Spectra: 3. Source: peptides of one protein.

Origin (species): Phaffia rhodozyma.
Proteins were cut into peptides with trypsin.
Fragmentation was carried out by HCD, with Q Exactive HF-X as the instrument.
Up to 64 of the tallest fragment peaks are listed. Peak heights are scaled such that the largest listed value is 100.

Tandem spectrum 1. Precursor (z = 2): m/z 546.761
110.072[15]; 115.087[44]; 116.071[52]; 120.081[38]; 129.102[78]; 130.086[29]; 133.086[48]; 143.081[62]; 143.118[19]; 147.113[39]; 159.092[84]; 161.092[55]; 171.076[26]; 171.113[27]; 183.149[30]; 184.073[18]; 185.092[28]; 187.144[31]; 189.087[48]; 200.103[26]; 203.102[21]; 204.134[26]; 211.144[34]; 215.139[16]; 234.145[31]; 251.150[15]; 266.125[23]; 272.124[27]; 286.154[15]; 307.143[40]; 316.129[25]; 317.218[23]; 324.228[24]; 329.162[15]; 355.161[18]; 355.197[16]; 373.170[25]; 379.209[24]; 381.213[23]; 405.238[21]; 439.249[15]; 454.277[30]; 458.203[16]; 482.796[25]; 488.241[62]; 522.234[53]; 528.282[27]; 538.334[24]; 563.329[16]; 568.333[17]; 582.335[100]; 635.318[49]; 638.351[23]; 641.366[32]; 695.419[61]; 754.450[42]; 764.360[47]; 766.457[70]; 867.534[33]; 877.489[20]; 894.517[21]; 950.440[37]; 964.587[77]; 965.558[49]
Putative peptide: (carb)-VWELSQC(cam)K
How sure: 90%
Assigned peaks: {"Imm-W": 159.092, "y1-18": 129.102, "b1": 143.081, "y4": 522.234, "y5": 635.318, "y6": 764.360, "a1": 115.087, "y2": 307.143, "y1": 147.113, "y7": 950.440, "y1-17": 130.086, "b3": 458.203, "b2": 329.162}

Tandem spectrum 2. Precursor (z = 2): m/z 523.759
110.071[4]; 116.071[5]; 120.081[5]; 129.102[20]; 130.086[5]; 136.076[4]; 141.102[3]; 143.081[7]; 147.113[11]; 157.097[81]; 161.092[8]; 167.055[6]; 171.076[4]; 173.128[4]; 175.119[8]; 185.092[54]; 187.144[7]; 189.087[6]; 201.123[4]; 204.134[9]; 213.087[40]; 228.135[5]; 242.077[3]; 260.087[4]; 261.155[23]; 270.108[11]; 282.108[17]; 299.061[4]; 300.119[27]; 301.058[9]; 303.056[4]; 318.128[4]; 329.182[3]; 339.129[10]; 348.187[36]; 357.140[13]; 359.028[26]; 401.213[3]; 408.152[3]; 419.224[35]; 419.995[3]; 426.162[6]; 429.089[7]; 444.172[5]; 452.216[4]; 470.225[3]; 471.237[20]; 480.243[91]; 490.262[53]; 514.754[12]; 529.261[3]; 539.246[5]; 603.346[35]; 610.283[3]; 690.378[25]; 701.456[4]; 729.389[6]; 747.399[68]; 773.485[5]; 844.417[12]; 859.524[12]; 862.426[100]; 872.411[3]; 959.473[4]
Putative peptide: SPDGSLAASGGK
How sure: 99%
Assigned peaks: {"y10": 862.426, "y11^2": 480.243, "a2": 157.097, "y9": 747.399, "b2": 185.092, "y6": 490.262, "internal PD": 213.087, "y4": 348.187, "y7": 603.346, "y5": 419.224, "b3": 300.119, "y8": 690.378, "y3": 261.155, "y11-18^2": 471.237, "y1-18": 129.102, "b3-18": 282.108, "b4": 357.140, "y10-18": 844.417, "precursor-18^2": 514.754, "y1": 147.113, "internal PDG": 270.108, "b4-18": 339.129, "y2": 204.134, "internal AA": 143.081, "y9-18": 729.389, "b5-18": 426.162, "b6-18": 539.246, "b5": 444.172, "y1-17": 130.086, "y11": 959.473, "internal DGS": 260.087, "internal SL": 201.123, "internal SL-28": 173.128, "internal GSLA": 329.182, "y5-18": 401.213, "internal PDGSL": 470.225, "b7-18": 610.283, "internal DGS-18": 242.077}

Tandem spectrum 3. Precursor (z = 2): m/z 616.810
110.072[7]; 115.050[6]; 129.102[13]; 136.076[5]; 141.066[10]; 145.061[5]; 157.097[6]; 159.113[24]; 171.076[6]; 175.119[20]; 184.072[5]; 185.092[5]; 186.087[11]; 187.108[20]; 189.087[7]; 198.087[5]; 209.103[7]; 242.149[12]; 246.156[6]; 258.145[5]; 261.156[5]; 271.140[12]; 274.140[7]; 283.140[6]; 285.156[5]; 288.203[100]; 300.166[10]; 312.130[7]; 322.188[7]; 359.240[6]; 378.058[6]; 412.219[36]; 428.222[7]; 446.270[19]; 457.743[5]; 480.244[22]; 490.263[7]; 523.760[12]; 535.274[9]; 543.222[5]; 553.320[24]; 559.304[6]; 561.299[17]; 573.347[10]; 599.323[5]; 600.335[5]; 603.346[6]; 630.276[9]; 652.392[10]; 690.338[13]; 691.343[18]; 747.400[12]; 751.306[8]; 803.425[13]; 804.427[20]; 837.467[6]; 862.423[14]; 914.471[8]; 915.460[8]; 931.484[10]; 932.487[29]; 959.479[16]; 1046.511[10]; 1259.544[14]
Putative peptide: SVSPDGSLAASGGK
How sure: 99%
Assigned peaks: {"a2": 159.113, "y11^2": 480.244, "b2": 187.108, "y11": 959.479, "y10": 862.423, "y1-18": 129.102, "y12^2": 523.760, "y9": 747.400, "y12": 1046.511, "b7": 630.276, "y6": 490.263, "b3": 274.140, "y7": 603.346, "y3": 261.156, "internal GSL": 258.145}

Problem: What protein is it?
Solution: G protein beta subunit-like protein (A0A0F7SLI5).

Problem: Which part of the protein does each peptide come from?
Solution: VWELSQCK (205-212), SVSPDGSLAASGGK (228-241), SPDGSLAASGGK (230-241).

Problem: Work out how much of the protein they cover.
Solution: Of the 337 residues in the protein, the peptides cover 22, or 7%.